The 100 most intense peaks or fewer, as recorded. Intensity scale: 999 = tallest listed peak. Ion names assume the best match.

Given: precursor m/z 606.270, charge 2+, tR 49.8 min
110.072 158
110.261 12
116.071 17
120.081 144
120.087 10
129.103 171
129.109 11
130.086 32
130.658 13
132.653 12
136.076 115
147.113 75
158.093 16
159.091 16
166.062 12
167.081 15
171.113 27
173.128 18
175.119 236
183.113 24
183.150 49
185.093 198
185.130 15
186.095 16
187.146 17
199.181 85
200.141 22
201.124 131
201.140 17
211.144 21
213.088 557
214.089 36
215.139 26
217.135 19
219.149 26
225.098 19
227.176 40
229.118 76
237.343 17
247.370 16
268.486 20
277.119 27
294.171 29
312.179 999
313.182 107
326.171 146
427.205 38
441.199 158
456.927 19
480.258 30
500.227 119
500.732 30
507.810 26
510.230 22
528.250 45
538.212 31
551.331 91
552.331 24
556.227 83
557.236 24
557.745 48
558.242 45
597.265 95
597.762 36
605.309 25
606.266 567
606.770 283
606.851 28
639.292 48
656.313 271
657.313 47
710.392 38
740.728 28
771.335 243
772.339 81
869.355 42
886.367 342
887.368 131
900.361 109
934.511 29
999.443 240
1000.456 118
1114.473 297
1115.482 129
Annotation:
  175.119 y1 +R
  312.179 y2 +H
  427.205 y3 +D
  528.250 y4 +T
  656.313 y5 +Q
  771.335 y6 +D
  886.367 y7 +D
  999.443 y8 +L
  500.227 y8++
  1114.473 y9 +D
  557.745 y9++
  213.088 b2 +PD
  326.171 b3 +L
  441.199 b4 +D
  556.227 b5 +D
  900.361 b8 +QTD
  158.093 y1-NH3
  639.292 y5-NH3
  538.212 b5-H2O
  185.093 a2
  597.265 prec-H2O++
  606.266 prec++
  201.124 int. DL-CO
  229.118 int. DL
  110.072 imm. H
  186.095 a2 M+1
  214.089 b2 M+1
  313.182 y2 M+1
  500.732 y8++ M+1
  558.242 y9++ M+1
  597.762 prec-H2O++ M+1
  606.770 prec++ M+1
  657.313 y5 M+1
  772.339 y6 M+1
  887.368 y7 M+1
  1115.482 y9 M+1
Suggested sequence: PDLDDQTDHR, probability 0.99
Chemical formula: C48H74N16O21
Matched intensity: 78%
Bonds covered: 9 of 9
Protein match: Neurogenic locus notch homolog protein 1 (NOTCH1, P46531)
Protein's organism: Homo sapiens
Precursor neutral mass: 1210.525 Da

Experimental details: The material is from Homo sapiens. Peptide fragmentation: HCD.